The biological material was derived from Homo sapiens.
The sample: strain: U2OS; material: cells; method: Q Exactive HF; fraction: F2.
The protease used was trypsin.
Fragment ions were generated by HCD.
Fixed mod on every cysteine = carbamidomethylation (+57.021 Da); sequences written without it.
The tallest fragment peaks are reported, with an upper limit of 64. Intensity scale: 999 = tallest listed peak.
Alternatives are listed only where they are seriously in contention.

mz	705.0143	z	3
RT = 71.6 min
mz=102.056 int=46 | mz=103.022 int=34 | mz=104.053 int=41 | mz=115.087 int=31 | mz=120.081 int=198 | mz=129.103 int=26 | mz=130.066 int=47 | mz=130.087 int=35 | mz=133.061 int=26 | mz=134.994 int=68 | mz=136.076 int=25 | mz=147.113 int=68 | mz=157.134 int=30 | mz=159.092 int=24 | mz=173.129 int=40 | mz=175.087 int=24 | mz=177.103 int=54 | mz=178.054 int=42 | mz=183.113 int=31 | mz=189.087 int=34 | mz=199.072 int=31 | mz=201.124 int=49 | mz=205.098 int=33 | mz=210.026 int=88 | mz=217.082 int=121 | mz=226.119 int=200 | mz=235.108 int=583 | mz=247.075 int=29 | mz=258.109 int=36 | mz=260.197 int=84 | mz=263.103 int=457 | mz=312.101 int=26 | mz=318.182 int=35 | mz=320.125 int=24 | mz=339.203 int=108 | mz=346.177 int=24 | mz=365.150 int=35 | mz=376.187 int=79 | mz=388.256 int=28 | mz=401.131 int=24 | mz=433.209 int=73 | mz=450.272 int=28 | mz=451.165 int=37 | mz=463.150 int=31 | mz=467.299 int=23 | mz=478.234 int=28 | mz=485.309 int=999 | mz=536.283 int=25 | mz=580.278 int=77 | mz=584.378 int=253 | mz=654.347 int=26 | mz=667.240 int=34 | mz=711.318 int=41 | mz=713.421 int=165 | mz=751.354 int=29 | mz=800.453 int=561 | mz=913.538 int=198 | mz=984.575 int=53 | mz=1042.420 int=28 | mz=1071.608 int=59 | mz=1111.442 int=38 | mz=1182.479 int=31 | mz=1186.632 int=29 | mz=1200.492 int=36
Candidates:
* DFLGFMDTDSALSEVPQLK: 0.99
Modifications: none
Molecular formula: C94H145N21O32S
Theoretical neutral mass: 2112.0085 Da
Intensity explained: 87%
Protein match: MAX gene-associated protein (MGA, Q8IWI9)
Protein positions: 331-349
Fragment ions:
- y1, 147.113
- y2, 260.197
- y3, 388.256
- y4, 485.309
- y5, 584.378
- y6, 713.421
- y7, 800.453
- y8, 913.538
- y9, 984.575
- y10, 1071.608
- y11, 1186.632
- b2, 263.103
- b3, 376.187
- b4, 433.209
- b5, 580.278
- b6, 711.318
- b9, 1042.420
- b11, 1200.492
- y1-H2O, 129.103
- y1-NH3, 130.087
- y4-H2O, 467.299
- b10-H2O, 1111.442
- b11-H2O, 1182.479
- a2, 235.108
- int(LS-CO), 173.129
- int(GF-CO), 177.103
- int(LS-H2O), 183.113
- int(DT-CO), 189.087
- int(DT-H2O), 199.072
- int(LS), 201.124
- int(GF), 205.098
- int(DT), 217.082
- int(PQ), 226.119
- int(MD), 247.075
- int(FLG), 318.182
- int(PQL), 339.203
- int(GFMD), 451.165
- int(MDTD), 463.150
- Imm-E, 102.056
- Imm-M, 104.053
- Imm-F, 120.081